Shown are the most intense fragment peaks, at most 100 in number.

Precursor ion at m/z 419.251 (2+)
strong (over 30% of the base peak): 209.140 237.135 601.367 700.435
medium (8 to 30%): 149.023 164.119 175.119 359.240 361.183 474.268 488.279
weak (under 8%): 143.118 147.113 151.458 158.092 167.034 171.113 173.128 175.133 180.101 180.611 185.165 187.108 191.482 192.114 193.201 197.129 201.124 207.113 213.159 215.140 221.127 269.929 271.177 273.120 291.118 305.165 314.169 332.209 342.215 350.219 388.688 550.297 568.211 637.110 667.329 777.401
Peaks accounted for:
175.119	y1
359.240	y3
488.279	y4
601.367	y5
700.435	y6
237.135	b2
350.219	b3
550.297	b5
158.092	y1-17
271.177	y2-17
342.215	y3-17
332.209	b3-18
209.140	a2
185.165	int(VI-28)
213.159	int(VI)
314.169	int(IEA)
Proposed peptide: HVIEALR
Match probability: 99%
Cleavages seen: 6 of 6; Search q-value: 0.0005; Cleavage: one end was not made by the enzyme

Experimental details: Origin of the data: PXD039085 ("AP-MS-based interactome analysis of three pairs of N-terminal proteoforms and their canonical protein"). Species: Homo sapiens. Sample details: strain: HEK293T; material: cells (anti-FLAG pull-down from lysate); treatment: bait PAIP1-FLAG canonical (full-length). Cleavage enzyme: trypsin. Run on Q Exactive HF, fragmented with HCD.